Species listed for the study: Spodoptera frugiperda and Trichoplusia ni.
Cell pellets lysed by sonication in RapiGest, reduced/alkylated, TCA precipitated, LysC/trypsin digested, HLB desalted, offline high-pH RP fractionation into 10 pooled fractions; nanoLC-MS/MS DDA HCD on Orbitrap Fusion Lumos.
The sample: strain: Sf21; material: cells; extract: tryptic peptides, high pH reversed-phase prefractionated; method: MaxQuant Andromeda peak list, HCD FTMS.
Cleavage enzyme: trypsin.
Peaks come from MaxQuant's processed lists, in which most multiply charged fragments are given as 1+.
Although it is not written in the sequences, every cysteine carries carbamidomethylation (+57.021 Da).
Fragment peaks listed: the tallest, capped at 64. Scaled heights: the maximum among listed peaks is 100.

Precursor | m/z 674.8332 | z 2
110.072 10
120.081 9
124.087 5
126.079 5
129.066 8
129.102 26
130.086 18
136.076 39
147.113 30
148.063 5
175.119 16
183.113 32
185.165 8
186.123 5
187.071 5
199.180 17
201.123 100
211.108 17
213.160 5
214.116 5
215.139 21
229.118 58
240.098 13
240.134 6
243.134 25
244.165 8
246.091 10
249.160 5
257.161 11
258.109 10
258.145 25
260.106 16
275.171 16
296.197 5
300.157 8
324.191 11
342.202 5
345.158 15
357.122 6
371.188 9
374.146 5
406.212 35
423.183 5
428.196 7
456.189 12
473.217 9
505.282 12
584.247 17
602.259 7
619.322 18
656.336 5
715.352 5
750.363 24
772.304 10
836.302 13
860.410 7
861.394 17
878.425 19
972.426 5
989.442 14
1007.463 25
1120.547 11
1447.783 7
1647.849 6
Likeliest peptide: EVIEQMNVMQK
Confidence: 99%
Chemical formula: C56H97N15O19S2; Mass error: -0.6 ppm; Cleavages seen: 9 of 10; Measured neutral mass: 1347.652 Da; Stretches of unproven order: E1-V2
Ions assigned:
- y1-H2O, 129.102
- y1-NH3, 130.086
- y1, 147.113
- VI-CO internal, 185.165
- NV-CO internal, 186.123
- a2, 201.123
- b2-H2O, 211.108
- VI internal, 213.160
- NV internal, 214.116
- IE-CO internal, 215.139
- b2, 229.118
- EQ-H2O internal, 240.098
- IE internal, 243.134
- MN internal, 246.091
- y2-H2O, 257.161
- EQ internal, 258.109
- y2-NH3, 258.145
- QM internal, 260.106
- y2, 275.171
- b3-H2O, 324.191
- b3, 342.202
- MNV internal, 345.158
- QMN internal, 374.146
- y3, 406.212
- QMNV internal, 473.217
- y4, 505.282
- y5, 619.322
- y6, 750.363
- y7-NH3, 861.394
- y7, 878.425
- y8, 1007.463
- y9, 1120.547